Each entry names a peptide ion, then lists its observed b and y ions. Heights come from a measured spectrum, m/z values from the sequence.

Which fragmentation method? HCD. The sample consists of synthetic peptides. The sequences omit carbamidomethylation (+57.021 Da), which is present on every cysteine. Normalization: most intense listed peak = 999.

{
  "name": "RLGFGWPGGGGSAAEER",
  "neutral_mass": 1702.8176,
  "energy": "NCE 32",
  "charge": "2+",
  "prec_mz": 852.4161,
  "msms": [[1547.724, 212, "y16"], [1529.713, 279, "b16"], [1434.640, 117, "y15"], [1400.671, 602, "b15"], [1271.628, 139, "b14"], [1230.550, 129, "y13"], [1200.591, 134, "b13"], [1129.554, 87, "b12"], [1042.522, 60, "b11"], [987.449, 725, "y11"], [985.500, 60, "b10"], [928.479, 123, "b9"], [890.396, 96, "y10"], [871.457, 61, "b8"], [833.375, 68, "y9"], [776.353, 62, "y8"], [765.360, 45, "b16(2+)"], [719.332, 65, "y7"], [717.383, 518, "b6"], [575.278, 49, "y5"], [531.304, 123, "b5"], [494.228, 69, "y11(2+)"], [304.162, 999, "y2"], [270.192, 67, "b2"], [175.119, 944, "y1"]]
}

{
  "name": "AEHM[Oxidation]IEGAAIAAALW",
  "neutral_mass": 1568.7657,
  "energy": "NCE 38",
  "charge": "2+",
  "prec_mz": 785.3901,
  "msms": [[1252.599, 11, "b13"], [1181.562, 21, "b12"], [1110.525, 58, "b11"], [1039.488, 118, "b10"], [926.404, 999, "b9"], [855.367, 285, "b8"], [784.329, 65, "b7"], [727.308, 90, "b6"], [598.265, 108, "b5"], [591.285, 13, "b12(2+)"], [555.766, 70, "b11(2+)"], [520.247, 194, "b10(2+)"], [485.181, 172, "b4"], [463.705, 575, "b9(2+)"], [428.187, 233, "b8(2+)"], [392.668, 12, "b7(2+)"], [338.146, 143, "b3"], [318.181, 229, "y2"], [205.097, 486, "y1"], [201.087, 10, "b2"]]
}

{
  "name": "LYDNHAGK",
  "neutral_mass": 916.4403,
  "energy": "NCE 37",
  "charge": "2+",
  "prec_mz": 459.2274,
  "msms": [[804.363, 740, "y7"], [641.300, 999, "y6"], [526.273, 457, "y5"], [412.230, 440, "y4"], [402.685, 115, "y7(2+)"], [275.171, 443, "y3"], [204.134, 265, "y2"], [147.113, 215, "y1"]]
}

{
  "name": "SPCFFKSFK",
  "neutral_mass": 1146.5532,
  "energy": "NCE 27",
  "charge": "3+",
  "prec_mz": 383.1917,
  "msms": [[963.476, 254, "y7"], [803.445, 340, "y6"], [767.354, 34, "b6"], [656.377, 275, "y5"], [530.768, 999, "y8(2+)"], [509.308, 142, "y4"], [492.191, 44, "b4"], [482.241, 763, "y7(2+)"], [402.226, 105, "y6(2+)"], [384.181, 36, "b6(2+)"], [381.213, 409, "y3"], [345.123, 36, "b3"], [328.692, 30, "y5(2+)"], [294.181, 133, "y2"], [191.110, 23, "y3(2+)"], [185.092, 94, "b2"], [147.113, 285, "y1"]]
}

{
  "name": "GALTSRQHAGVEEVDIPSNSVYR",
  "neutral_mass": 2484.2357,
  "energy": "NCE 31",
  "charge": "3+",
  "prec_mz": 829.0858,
  "msms": [[1563.765, 31, "y14"], [1550.756, 50, "b15"], [1407.675, 59, "y12"], [1278.632, 80, "y11"], [1149.590, 103, "y10"], [1050.521, 287, "y9"], [979.507, 39, "b10"], [935.495, 206, "y8"], [922.485, 48, "b9"], [851.448, 135, "b8"], [832.424, 124, "b16(2+)"], [822.410, 999, "y7"], [775.882, 784, "b15(2+)"], [725.358, 63, "y6"], [718.368, 159, "b14(2+)"], [714.389, 42, "b7"], [668.834, 444, "b13(2+)"], [638.326, 36, "y5"], [604.313, 283, "b12(2+)"], [539.791, 187, "b11(2+)"], [490.257, 248, "b10(2+)"], [468.251, 27, "y8(2+)"], [461.746, 111, "b9(2+)"], [426.228, 93, "b8(2+)"], [411.709, 121, "y7(2+)"], [175.119, 40, "y1"], [129.066, 11, "b2"]]
}